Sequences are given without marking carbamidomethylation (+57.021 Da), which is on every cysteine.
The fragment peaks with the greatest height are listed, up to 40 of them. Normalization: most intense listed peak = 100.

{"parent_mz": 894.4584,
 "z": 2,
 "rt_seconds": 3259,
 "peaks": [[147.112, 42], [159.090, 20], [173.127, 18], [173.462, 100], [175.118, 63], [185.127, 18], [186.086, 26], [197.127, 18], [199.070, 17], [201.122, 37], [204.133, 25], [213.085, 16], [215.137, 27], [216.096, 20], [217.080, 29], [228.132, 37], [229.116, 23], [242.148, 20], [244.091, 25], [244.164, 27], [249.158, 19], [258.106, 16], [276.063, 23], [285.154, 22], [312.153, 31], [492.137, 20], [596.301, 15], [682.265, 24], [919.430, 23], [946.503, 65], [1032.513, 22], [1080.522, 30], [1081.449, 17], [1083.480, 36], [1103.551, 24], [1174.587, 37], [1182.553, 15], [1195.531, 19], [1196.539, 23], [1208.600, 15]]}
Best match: ESIANVAAISAADEEIGK [probable, 90%]
Matched intensity: 29%; Bonds covered: 7 of 17; Precursor neutral mass: 1786.902 Da
Peak identities: y(1) +K (147.11) | y(2) +G (204.13) | y(9) (919.43) | y(10) +I (1032.51) | y(11) +A (1103.55) | y(12) +A (1174.59) | b(2) +ES (217.08) | b(2)-18 (199.07) | b(3)-18 (312.15) | b(6)-18 (596.30) | internal VAA (242.15) | internal AAD (258.11) | internal ANV (285.15)

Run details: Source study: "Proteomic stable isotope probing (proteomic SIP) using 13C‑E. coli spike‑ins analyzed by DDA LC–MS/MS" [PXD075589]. The sample: organism: mouse gut microbiome with Escherichia coli spike-in; material: feces peptides spiked with E. coli peptides; treatment: 13C-labeled E. coli peptide spike-in; dose: 50 atom% 13C. Proteins were subjected to digestion with trypsin. Spectra from Orbitrap Fusion, fragmentation method HCD.